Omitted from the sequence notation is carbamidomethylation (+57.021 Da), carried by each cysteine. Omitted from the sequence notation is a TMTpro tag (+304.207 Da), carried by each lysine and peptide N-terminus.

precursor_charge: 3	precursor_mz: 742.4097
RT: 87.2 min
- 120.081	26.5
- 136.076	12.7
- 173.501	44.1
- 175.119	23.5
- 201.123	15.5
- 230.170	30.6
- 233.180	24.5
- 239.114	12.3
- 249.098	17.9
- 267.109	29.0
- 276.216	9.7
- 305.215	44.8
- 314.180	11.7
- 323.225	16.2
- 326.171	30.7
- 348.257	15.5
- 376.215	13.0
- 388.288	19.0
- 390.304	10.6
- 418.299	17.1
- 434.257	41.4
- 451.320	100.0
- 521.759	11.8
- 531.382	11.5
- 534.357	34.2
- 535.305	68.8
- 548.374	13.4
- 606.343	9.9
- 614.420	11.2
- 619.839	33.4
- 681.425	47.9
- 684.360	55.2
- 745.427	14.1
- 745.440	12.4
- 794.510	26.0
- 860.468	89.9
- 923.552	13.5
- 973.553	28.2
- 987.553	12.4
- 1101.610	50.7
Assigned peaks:
  451.320 y1 +K
  745.427 y3 +FM(+15.99)
  987.553 y5 +EL
  434.257 b1 +E
  535.305 b2 +T
  745.440 b4 +PL
  860.468 b5 +D
  973.553 b6 +L
  1101.610 b7 +Q
  619.839 b8++ +H
  684.360 b9++ +E
  534.357 y2-CH4SO
  681.425 y3-CH4SO
  794.510 y4-CH4SO
  923.552 y5-CH4SO
  239.114 HE-CO internal
  249.098 HE-H2O internal
  267.109 HE internal
  326.171 PLD internal
  120.081 immonium F
  305.215 tag ion
Best hit: ETPLDLQHELFM(+15.99)K
Assignment confidence: 0.99
Modified residues: oxidation on M12; Molecular formula: C88[13C]14H163N19[15N]4O29S; Theoretical neutral mass: 2224.2059 Da; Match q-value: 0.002; Neutral mass: 2224.207 Da; Order taken from the database: P3-L4, F11-M12

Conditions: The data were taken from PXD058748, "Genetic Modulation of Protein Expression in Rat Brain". Organism: Rattus norvegicus. Protein cleavage by trypsin. Instrument: Orbitrap Fusion; fragmentation: HCD.